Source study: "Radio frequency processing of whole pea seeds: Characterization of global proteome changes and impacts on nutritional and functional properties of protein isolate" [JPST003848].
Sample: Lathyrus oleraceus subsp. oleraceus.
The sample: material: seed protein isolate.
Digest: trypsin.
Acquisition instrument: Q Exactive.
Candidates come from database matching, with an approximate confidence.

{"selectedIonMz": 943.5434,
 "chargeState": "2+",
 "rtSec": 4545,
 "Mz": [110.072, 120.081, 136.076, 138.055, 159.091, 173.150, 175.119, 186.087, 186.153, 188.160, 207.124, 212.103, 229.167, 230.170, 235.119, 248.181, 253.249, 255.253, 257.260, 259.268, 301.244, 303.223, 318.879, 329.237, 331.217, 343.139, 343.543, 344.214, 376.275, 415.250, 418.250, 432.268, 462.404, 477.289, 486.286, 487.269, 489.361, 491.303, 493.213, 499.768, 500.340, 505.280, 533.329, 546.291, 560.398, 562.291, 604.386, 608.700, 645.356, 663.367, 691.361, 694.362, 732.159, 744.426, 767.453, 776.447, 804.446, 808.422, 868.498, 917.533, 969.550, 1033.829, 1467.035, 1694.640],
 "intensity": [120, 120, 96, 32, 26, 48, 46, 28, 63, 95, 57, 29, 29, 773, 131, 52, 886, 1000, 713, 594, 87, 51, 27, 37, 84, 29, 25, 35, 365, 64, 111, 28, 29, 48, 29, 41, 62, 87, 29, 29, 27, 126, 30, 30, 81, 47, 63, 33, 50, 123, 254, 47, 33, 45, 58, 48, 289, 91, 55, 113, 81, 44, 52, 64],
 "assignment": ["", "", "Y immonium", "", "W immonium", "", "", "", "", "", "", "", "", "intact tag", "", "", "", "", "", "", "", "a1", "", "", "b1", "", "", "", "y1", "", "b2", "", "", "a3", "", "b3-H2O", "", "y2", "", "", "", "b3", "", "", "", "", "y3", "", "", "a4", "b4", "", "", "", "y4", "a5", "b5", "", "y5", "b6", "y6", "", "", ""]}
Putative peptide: [+229.1629]-TSSWLITTYLDK[+229.1629], probability 0.99
Modifications: a TMT 6/10/11-plex tag on the N-terminus and a TMT 6/10/11-plex tag on K12; Formula: C82[13C]8H142N16[15N]2O25; Calculated monoisotopic mass: 1885.0603 Da; Error: +6.4 ppm; Backbone bonds with an ion: 11 of 11; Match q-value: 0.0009; Protein match: Plastoglobulin-1, chloroplastic (PG1, Q9ZP40); Position in protein: 323-334; Organism: Pisum sativum; Observed mass: 1885.072 Da; Order not shown by the fragments: none